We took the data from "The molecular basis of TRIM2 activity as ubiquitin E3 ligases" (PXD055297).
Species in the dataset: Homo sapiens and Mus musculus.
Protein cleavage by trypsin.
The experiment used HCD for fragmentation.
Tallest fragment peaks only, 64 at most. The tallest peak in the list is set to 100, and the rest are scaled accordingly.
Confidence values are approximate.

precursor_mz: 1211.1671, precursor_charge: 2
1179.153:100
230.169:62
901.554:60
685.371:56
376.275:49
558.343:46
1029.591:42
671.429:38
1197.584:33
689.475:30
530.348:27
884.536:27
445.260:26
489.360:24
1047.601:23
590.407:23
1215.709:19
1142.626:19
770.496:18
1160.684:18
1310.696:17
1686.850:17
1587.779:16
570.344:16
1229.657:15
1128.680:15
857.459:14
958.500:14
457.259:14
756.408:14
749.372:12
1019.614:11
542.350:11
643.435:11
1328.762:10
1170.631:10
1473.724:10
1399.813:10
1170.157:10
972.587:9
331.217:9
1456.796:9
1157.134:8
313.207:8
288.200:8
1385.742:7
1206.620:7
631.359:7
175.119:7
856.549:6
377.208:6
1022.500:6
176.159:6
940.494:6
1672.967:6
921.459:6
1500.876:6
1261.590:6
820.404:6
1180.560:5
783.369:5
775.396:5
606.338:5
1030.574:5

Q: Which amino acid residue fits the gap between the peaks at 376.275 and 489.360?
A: Between the peaks lies a gap of 113.085, matching leucine or isoleucine (L/I), for which the residue mass is 113.084.

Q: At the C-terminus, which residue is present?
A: Lysine, symbol K.

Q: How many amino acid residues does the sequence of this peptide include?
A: The peptide is 20 residues long.

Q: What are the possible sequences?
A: [+229.1629]-M[+15.9949]SGIDATTALSVGAPDVTLK[+229.1629]
Estimated probability: 0.99

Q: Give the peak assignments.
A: y1+ = 376.275 | y2+ = 489.360 | y3+ = 590.407 | y4+ = 689.475 | y6+ = 901.554 | y7+ = 972.587 | y9+ = 1128.680 | y10+ = 1215.709 | y13+ = 1500.876 | y15+ = 1672.967 | b1+ = 377.208 | b5+ = 749.372 | b6+ = 820.404 | b7+ = 921.459 | b8+ = 1022.500 | b10+ = 1206.620 | y6-NH3+ = 884.536 | b3-CH4SO+ = 457.259 | b4-CH4SO+ = 570.344 | b5-CH4SO+ = 685.371 | b6-CH4SO+ = 756.408 | b7-CH4SO+ = 857.459 | b8-CH4SO+ = 958.500 | b10-CH4SO+ = 1142.626 | b11-CH4SO+ = 1229.657 | b13-CH4SO+ = 1385.742 | tag ion = 230.169

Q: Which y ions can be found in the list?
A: y1, y2, y3, y4, y6, y7, y9, y10, y13 and y15.

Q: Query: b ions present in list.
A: b1, b5, b6, b7, b8 and b10.

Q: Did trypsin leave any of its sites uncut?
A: None present.

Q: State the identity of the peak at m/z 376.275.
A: That peak, m/z 376.275, is y1+: the last residue (K), charge 1+.